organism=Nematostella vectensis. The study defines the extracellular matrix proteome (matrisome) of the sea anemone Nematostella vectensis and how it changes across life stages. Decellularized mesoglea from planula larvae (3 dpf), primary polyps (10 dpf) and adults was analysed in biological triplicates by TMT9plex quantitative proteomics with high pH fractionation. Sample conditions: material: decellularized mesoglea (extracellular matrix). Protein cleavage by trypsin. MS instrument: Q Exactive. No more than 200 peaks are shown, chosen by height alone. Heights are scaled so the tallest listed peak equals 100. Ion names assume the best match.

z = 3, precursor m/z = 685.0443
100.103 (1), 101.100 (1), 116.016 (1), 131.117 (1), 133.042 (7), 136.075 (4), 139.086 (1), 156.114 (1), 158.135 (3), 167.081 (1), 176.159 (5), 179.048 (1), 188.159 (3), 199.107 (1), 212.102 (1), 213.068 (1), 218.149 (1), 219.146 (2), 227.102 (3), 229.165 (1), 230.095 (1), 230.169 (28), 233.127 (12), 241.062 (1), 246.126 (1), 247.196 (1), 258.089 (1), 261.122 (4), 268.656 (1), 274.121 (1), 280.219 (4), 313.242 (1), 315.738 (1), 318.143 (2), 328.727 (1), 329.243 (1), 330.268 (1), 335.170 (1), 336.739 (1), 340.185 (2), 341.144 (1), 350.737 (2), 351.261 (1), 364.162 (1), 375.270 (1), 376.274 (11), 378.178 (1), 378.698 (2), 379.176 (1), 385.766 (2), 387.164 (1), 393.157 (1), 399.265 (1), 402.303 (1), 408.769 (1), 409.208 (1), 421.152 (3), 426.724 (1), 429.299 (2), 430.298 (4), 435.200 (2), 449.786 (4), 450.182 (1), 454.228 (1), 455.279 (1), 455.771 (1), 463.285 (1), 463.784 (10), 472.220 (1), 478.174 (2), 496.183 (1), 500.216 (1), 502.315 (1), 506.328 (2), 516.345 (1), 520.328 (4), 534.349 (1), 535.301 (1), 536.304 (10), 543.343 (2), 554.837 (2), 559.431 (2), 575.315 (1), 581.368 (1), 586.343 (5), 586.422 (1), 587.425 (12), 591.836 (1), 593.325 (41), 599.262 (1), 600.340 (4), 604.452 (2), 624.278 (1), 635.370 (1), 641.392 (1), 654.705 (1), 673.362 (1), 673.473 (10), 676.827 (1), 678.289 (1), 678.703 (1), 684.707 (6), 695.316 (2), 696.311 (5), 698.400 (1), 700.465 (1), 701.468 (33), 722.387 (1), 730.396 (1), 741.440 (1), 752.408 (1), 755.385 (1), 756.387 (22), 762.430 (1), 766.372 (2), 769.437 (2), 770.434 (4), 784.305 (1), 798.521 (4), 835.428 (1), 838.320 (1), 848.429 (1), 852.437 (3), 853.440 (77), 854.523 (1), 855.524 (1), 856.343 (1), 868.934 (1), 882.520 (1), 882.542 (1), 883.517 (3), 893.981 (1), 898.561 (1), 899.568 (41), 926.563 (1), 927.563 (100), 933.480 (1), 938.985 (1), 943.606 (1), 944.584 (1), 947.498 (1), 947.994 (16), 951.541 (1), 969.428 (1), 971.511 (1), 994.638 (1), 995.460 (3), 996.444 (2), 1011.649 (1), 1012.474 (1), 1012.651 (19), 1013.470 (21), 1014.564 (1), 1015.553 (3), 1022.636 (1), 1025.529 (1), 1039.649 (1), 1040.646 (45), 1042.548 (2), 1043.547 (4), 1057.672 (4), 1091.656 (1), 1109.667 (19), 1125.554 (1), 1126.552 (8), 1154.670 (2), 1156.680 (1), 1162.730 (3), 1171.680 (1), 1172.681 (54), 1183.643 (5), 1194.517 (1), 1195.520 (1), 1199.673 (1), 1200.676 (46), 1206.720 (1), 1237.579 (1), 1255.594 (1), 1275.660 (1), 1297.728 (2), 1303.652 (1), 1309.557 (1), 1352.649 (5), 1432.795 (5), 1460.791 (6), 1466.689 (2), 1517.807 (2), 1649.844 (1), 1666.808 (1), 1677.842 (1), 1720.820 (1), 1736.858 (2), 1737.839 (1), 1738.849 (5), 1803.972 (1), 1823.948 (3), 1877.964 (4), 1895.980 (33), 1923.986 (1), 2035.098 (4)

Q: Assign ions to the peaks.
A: 133.04 (Imm-C(cam)) | 136.08 (Imm-Y) | 199.11 (internal PE-CO) | 212.10 (internal NP) | 227.10 (internal PE) | 230.10 (internal C(+57.02)P-CO) | 230.17 (tag ion) | 233.13 (internal PY-CO) | 246.13 (internal LC(+57.02)-CO) | 258.09 (internal C(+57.02)P) | 261.12 (internal PY) | 268.66 (y2²⁺) | 274.12 (internal LC(+57.02)) | 318.14 (internal PYG) | 340.19 (internal PEL) | 341.14 (internal NPE) | 376.27 (y1) | 378.70 (y4²⁺) | 421.15 (internal C(+57.02)PY) | 454.23 (internal NPEL) | 455.28 (b4-H2O²⁺) | 455.77 (b4-NH3²⁺) | 478.17 (internal C(+57.02)PYG) | 500.22 (internal PELC(+57.02)) | 536.30 (y2) | 559.43 (a1) | 575.32 (y3-H2O) | 587.43 (b1) | 591.84 (b6-H2O²⁺) | 593.33 (y3) | 673.47 (a2) | 676.83 (y9²⁺) | 701.47 (b2) | 722.39 (b8-NH3²⁺) | 756.39 (y4) | 798.52 (b3) | 853.44 (y5) | 899.57 (a4) | 927.56 (b4) | 996.44 (y6-NH3) | 1012.65 (a5) | 1013.47 (y6) | 1022.64 (b5-H2O) | 1040.65 (b5) | 1126.55 (y7) | 1172.68 (a6) | 1183.64 (b6-NH3) | 1200.68 (b6) | 1237.58 (y8-H2O) | 1255.59 (y8) | 1297.73 (b7) | 1352.65 (y9) | 1432.80 (a8) | 1460.79 (b8) | 1466.69 (y10) | 1517.81 (b9) | 1649.84 (a10) | 1677.84 (b10)

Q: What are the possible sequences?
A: (+229.16)-K(+229.16)NPELC(+57.02)PYGC(+57.02)K(+229.16)
Confidence: 99%
Alternatives: none in contention

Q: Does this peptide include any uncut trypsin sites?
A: Missed after K1; count 1.